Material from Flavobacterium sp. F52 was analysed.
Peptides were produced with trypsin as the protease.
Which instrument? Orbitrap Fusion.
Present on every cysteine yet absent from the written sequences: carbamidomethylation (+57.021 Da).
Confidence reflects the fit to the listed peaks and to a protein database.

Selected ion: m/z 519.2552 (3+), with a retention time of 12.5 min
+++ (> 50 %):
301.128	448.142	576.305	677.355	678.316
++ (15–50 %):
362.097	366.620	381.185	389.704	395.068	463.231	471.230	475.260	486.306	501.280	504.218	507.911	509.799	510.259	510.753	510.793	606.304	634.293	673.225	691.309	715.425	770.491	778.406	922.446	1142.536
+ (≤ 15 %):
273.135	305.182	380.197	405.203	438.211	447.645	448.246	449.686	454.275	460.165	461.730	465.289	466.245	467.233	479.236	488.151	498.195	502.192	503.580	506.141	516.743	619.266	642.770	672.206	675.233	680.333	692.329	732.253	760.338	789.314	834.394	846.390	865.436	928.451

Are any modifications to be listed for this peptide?
No modification to report.

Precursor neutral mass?
Computed: 1554.744 Da. Method: (m/z − 1.00728) × 3.

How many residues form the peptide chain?
14 residues.

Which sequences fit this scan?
{"HYIGYGSTTTGKDR": 0.99}

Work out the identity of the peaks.
273.135	a2
301.128	b2
381.185	y7-NH3++
389.704	y7++
461.730	y9++
471.230	b4
475.260	y4
576.305	y5
606.304	a5
634.293	b5
677.355	y6
691.309	b6
760.338	b7-H2O
778.406	y7
865.436	y8
922.446	y9
1142.536	y11

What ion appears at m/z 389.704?
m/z 389.704 is y7++: the last 7 residues (TTTGKDR), charge 2+.

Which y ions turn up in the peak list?
y4, y5, y6, y7, y8, y9 and y11.

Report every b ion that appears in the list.
b2, b4, b5 and b6.